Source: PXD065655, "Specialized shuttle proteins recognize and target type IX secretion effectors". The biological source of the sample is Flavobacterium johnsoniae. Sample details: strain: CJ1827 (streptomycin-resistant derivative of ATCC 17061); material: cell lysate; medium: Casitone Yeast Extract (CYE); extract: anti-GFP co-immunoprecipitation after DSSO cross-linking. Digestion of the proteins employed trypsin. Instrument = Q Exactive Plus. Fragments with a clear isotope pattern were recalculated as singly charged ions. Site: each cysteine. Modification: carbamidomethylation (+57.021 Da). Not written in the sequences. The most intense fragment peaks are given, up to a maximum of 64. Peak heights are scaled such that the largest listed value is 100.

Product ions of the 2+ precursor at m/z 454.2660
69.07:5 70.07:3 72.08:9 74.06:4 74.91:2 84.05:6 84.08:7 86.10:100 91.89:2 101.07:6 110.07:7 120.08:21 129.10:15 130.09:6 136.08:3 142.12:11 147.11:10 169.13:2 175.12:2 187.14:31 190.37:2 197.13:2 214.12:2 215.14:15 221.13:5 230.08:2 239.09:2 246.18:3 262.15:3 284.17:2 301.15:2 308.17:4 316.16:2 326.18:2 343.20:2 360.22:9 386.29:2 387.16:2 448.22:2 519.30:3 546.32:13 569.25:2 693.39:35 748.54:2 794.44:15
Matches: {"ITFSVNVK": 0.99}
Precursor mass error: -0.0 ppm; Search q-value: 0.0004; Order not fixed by the main ion series: S4-V5
Fragment matches:
ion	m/z
y1	147.11
y2	246.18
y3	360.22
y5	546.32
y6	693.39
y7	794.44
b2	215.14
y1-H2O	129.10
y1-NH3	130.09
y3-NH3	343.20
b2-H2O	197.13
a2	187.14
internal-VN	214.12
internal-SVN	301.15
internal-FSVN	448.22
imm. V	72.08
imm. T	74.06
imm. K-NH3	84.08
imm. L/I	86.10
imm. F	120.08